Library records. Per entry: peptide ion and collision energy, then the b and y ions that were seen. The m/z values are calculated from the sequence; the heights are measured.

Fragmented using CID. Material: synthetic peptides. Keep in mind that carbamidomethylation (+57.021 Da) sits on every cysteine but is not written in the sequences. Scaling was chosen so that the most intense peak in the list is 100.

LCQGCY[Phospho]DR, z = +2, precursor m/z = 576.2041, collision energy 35
-----
  175.119, 3 y1
  274.122, 47 b2
  290.146, 4 y2
  347.107, 1 y4^2
  402.181, 15 b3
  439.647, 14 y6^2
  459.202, 4 b4
  519.662, 65 y7^2
  533.176, 13 y3
  619.233, 3 b5
  693.206, 12 y4
  750.228, 100 y5
  862.262, 26 b6
  878.286, 6 y6
  977.289, 8 b7
-----

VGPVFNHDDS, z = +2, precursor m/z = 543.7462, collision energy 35
-----
  221.077, 1 y2
  254.150, 2 b3
  353.218, 4 b4
  367.641, 2 y6^2
  433.711, 2 b8^2
  465.701, 100 y8^2
  473.163, 4 y4
  491.225, 14 b9^2
  494.212, 25 y9^2
  500.287, 11 b5
  587.206, 11 y5
  614.330, 1 b6
  734.274, 21 y6
  751.389, 3 b7
  833.342, 3 y7
  866.416, 2 b8
  930.395, 5 y8
  987.417, 6 y9
-----

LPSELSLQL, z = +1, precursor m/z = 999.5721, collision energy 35
-----
  427.219, 45 b4
  460.277, 1 y4
  540.303, 23 b5
  573.361, 5 y5
  627.335, 27 b6
  702.403, 5 y6
  740.419, 43 b7
  789.435, 2 y7
  868.477, 100 b8
  886.488, 13 y8
-----